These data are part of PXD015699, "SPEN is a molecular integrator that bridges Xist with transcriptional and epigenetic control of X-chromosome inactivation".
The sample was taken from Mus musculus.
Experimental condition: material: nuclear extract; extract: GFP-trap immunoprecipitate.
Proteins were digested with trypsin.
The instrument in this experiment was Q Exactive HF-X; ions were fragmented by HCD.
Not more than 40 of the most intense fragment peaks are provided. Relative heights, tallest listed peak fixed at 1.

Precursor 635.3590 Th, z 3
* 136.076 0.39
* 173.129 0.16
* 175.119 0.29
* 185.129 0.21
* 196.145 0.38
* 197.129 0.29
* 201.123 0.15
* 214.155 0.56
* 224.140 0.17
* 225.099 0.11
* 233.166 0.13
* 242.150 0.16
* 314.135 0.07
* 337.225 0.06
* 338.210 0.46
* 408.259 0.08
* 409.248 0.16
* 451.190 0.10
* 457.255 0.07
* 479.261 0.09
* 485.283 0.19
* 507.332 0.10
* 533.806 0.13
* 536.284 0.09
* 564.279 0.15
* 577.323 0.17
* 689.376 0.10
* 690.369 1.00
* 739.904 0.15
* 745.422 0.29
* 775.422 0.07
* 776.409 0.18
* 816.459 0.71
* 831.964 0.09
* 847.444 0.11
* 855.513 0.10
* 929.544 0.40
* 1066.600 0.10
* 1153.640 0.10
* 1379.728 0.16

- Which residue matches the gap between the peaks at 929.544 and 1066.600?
  The observed gap, 137.056, agrees with the residue mass of histidine (H), 137.059.

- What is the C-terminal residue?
  Arginine, written R.

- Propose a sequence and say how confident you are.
  QILAVPESHLASELQLR
Posterior probability: 0.99

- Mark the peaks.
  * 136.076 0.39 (n/a)
* 173.129 0.16 (n/a)
* 175.119 0.29 (y1+)
* 185.129 0.21 (internal LA)
* 196.145 0.38 (n/a)
* 197.129 0.29 (internal VP)
* 201.123 0.15 (n/a)
* 214.155 0.56 (a2+)
* 224.140 0.17 (b2-H2O+)
* 225.099 0.11 (internal SH)
* 233.166 0.13 (n/a)
* 242.150 0.16 (b2+)
* 314.135 0.07 (internal PES)
* 337.225 0.06 (b3-H2O+)
* 338.210 0.46 (b3-NH3+)
* 408.259 0.08 (b4-H2O+)
* 409.248 0.16 (b4-NH3+)
* 451.190 0.10 (n/a)
* 457.255 0.07 (n/a)
* 479.261 0.09 (b9-H2O++)
* 485.283 0.19 (n/a)
* 507.332 0.10 (b5-H2O+)
* 533.806 0.13 (y9++)
* 536.284 0.09 (n/a)
* 564.279 0.15 (internal PESHL)
* 577.323 0.17 (y10++)
* 689.376 0.10 (n/a)
* 690.369 1.00 (y12++)
* 739.904 0.15 (y13++)
* 745.422 0.29 (y6+)
* 775.422 0.07 (y14++)
* 776.409 0.18 (n/a)
* 816.459 0.71 (y7+)
* 831.964 0.09 (y15++)
* 847.444 0.11 (n/a)
* 855.513 0.10 (n/a)
* 929.544 0.40 (y8+)
* 1066.600 0.10 (y9+)
* 1153.640 0.10 (y10+)
* 1379.728 0.16 (y12+)

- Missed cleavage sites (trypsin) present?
  Zero.

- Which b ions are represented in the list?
  b2.

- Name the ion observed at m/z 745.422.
  m/z 745.422 is identified as y6+, representing the last 6 residues (SELQLR), charge 1+.

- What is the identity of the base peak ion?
  m/z 690.369 is identified as y12++, representing the last 12 residues (PESHLASELQLR), charge 2+.